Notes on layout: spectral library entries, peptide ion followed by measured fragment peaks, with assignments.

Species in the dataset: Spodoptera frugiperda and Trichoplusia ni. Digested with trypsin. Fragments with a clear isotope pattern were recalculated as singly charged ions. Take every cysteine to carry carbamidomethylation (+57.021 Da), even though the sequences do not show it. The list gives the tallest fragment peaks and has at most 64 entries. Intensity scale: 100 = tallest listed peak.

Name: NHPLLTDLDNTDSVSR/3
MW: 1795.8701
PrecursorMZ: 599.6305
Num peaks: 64
175.1194 8 y1
183.1134 4
183.1495 7 internal PL-CO
199.0717 4 internal TD-H2O
200.1395 7
201.1236 9 internal DL-CO
211.1446 10 internal PL
217.0827 9 internal TD
224.1143 4 a2
229.1185 7 internal DL
230.0784 4 internal DN
235.0830 20 b2-NH3
245.1249 4 y2-NH3
252.1096 55 b2
262.1515 13 y2
312.1559 5
323.6619 4 y6-H2O^2
324.2285 5 internal PLL
349.1629 4 b3
361.2193 9 y3
380.6831 5 y7-H2O^2
428.2620 8
445.1942 5 internal TDLD
448.2520 54 y4
462.2465 28 b4
522.2897 4
540.3035 19 internal PLLTD
541.3408 7
547.3400 4 a5
558.2997 4 b5-NH3
563.2794 66 y5
575.3322 40 b5
646.3214 4 y6-H2O
656.3795 5
658.3687 13 b6-H2O
664.3268 42 y6
676.3815 7 b6
677.3678 5
715.3392 6
760.3594 12 y7-H2O
761.3452 37 y7-NH3
768.4172 11
771.4026 17
773.3927 11 y14^2
774.3839 10 b7-NH3
778.3703 49 y7
791.4056 100 b7
858.3586 10
870.4752 6
875.3891 12 y8-H2O
876.3669 45 y8-NH3
876.3743 6
893.3968 52 y8
904.4956 13 b8
971.5185 27
989.4560 8 y9-NH3
1001.4952 4
1006.4778 6 y9
1019.5192 30 b9
1103.4890 9 y10-H2O
1133.5625 7 b10
1180.6370 15
1205.5328 4 y11-NH3
1317.6277 5 y12-H2O
Conf.: 0.99

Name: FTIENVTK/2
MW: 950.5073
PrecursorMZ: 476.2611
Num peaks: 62
120.0811 87 immonium F
129.1027 3 y1-H2O
130.0867 3 y1-NH3
147.1131 6 y1
159.0918 3
169.1338 1
176.1074 44
186.0918 4
186.1237 2 internal NV-CO
187.1444 10 internal TI-CO
197.1284 3 internal TI-H2O
203.1184 5
214.1192 3 internal NV
215.1394 5 internal TI
221.1289 49 a2
226.0819 1 internal EN-H2O
230.1501 3 y2-H2O
231.1131 8 b2-H2O
233.1656 1
243.1338 4 internal IE
244.0933 5 internal EN
248.1609 17 y2
249.1238 19 b2
250.1237 3
297.1569 2 internal NVT-H2O
315.1684 3 internal NVT
325.1519 2 internal ENV-H2O
343.1606 4 internal ENV
344.1957 4 b3-H2O
347.2298 7 y3
352.2045 3 y6^2
357.1774 17 internal IEN
409.1725 1
426.1931 3
428.2515 6
440.2151 1
444.2039 2
444.2491 2 y4-NH3
456.2456 6 internal IENV
458.2250 5 internal TIEN
461.2730 20 y4
468.2096 1
502.3364 1
512.2750 1
522.2610 1
529.2964 3
539.2833 3
540.2698 3
557.2931 7
567.2752 1
572.3029 9 y5-H2O
590.3156 48 y5
658.3467 2
685.3865 2 y6-H2O
686.3689 2 y6-NH3
703.4000 100 y6
760.4207 2
786.4387 4 y7-H2O
787.4302 3
804.4475 65 y7
814.4315 10
933.5096 3
Conf.: 0.99